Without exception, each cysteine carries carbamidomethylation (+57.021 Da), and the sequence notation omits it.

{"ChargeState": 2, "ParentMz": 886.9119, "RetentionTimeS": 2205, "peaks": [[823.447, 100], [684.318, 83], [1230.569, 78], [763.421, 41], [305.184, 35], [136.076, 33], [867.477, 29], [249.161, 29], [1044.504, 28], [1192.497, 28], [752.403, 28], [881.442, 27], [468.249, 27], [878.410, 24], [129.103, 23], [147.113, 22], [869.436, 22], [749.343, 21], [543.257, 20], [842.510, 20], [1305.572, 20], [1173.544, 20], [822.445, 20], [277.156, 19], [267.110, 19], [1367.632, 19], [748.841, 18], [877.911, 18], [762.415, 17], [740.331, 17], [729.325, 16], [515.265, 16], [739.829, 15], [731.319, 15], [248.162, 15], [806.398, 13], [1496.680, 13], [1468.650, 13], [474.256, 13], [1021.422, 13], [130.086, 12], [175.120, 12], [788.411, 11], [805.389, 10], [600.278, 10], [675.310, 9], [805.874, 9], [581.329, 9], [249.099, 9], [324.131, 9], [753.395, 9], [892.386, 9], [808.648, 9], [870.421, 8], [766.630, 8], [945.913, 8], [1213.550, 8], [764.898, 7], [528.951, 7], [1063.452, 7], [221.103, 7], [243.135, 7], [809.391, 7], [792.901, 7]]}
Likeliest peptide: YLEHGEYEGNLYGTK
Conf.: 99%
Calculated monoisotopic mass: 1771.8053 Da | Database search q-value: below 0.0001 | Protein match: Protein PALS2 (PALS2, Q9NZW5) | Organism: Homo sapiens | Measured neutral mass: 1771.809 Da | Order not fixed by the main ion series: G9-N10
Fragment matches:
y1-H2O 129.103
y1-NH3 130.086
immonium Y 136.076
y1 147.113
internal LE 243.135
y2 248.162
internal EH-H2O 249.099
a2 249.161
internal EH 267.110
b2 277.156
y3 305.184
internal EHG 324.131
y4 468.249
a4 515.265
b4 543.257
y5 581.329
b5 600.278
y12-H2O 2+ 675.310
y12 2+ 684.318
b6 729.325
y13-H2O 2+ 739.829
y13-NH3 2+ 740.331
y13 2+ 748.841
y13 2+ isotope 749.343
y7 752.403
y14 2+ 805.389
precursor-H2O 2+ 877.911
precursor-NH3 2+ 878.410
y8 881.442
b7 892.386
b8 1021.422
y9 1044.504
y10 1173.544
b10 1192.497
y11-NH3 1213.550
y11 1230.569
b11 1305.572
y12 1367.632
b12 1468.650
y13 1496.680

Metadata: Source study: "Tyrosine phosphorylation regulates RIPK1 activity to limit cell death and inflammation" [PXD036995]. Sample organism: Homo sapiens. The study asks how tyrosine phosphorylation of RIPK1 regulates TNF-induced cell death and inflammation. For the proteomics part, Flag-tagged human RIPK1 was overexpressed in HEK293T cells and immunoprecipitated to identify associated proteins, including candidate kinases, by LC-MS/MS of excised gel bands. Experimental condition: strain: HEK293T; material: cells; genotype: overexpression of Flag-tagged human RIPK1; treatment: anti-Flag pull-down of Flag-RIPK1; extract: anti-Flag immunoprecipitate, in-gel tryptic digest. The digesting enzyme was trypsin. For these measurements the instrument was Orbitrap Fusion and fragmentation was done by HCD.